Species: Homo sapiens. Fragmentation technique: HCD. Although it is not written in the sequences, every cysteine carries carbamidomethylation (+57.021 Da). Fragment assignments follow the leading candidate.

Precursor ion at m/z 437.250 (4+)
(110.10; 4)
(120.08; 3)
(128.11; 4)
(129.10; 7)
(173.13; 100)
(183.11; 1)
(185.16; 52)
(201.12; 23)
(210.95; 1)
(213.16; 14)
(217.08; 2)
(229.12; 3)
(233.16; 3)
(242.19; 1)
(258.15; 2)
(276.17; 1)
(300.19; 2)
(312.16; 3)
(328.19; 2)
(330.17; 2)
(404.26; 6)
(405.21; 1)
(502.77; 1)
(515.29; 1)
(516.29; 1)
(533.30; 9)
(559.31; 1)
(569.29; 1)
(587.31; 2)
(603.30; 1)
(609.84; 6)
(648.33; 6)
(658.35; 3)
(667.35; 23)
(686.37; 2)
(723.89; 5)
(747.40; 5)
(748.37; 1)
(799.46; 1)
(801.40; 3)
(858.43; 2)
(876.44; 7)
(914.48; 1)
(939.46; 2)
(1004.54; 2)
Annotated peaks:
129.10	y1-H2O
173.13	a2
183.11	b2-H2O
185.16	int LV-CO
201.12	b2
213.16	int LV
217.08	int DT
229.12	int ID
242.19	int LK
258.15	y4-H2O²⁺
300.19	b3
312.16	int IDT-H2O
328.19	int VID
330.17	int IDT
404.26	y3
502.77	y8²⁺
515.29	y4-H2O
533.30	y4
559.31	y9²⁺
609.84	y10²⁺
648.33	y5
658.35	y11-H2O²⁺
667.35	y11²⁺
723.89	y12²⁺
747.40	y6
858.43	y7-H2O
876.44	y7
1004.54	y8
Possible sequences:
1. SLVIDTLKEVDETRK | 90%
Chemical formula: C75H132N20O27
Theoretical neutral mass: 1744.9571 Da
Share of listed intensity explained: 90%
Protein: Prefoldin subunit 2 (PFDN2, Q9UHV9)
Taxon: Homo sapiens
Measured neutral mass: 1744.971 Da